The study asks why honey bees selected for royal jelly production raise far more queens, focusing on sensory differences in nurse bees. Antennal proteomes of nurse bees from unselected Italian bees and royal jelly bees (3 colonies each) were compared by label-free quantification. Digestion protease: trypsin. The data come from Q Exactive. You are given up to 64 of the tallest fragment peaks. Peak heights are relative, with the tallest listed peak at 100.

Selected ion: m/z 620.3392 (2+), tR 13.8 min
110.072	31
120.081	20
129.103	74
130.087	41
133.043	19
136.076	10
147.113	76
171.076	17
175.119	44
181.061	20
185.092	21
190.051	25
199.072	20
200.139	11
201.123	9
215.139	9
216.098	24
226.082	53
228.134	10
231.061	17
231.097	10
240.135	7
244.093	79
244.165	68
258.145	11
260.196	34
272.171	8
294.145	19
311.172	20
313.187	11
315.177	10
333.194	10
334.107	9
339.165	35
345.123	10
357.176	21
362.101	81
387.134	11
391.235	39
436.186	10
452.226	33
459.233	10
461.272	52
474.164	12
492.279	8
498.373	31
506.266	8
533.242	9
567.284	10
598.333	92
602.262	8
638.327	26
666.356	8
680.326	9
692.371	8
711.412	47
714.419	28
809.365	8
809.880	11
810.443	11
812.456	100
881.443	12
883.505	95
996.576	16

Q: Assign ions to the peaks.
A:
m/z 110.07: imm. H
m/z 129.10: y1-H2O
m/z 130.09: y1-NH3
m/z 147.11: y1
m/z 200.14: int NL-CO
m/z 215.14: int TI
m/z 216.10: a2
m/z 226.08: b2-H2O
m/z 228.13: int NL
m/z 244.09: b2
m/z 339.17: b3-H2O
m/z 357.18: b3
m/z 452.23: int HSQV
m/z 461.27: y4
m/z 598.33: y5
m/z 711.41: y6
m/z 812.46: y7
m/z 883.51: y8
m/z 996.58: y9

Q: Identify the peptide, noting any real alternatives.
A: ENLATIHSQVK (0.99)

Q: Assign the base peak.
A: That peak, m/z 812.456, is y7: the last 7 residues (TIHSQVK), charge 1+.

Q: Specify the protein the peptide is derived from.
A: ATP synthase subunit b (102654955, A0A7M7GTP4), residues 173 to 183.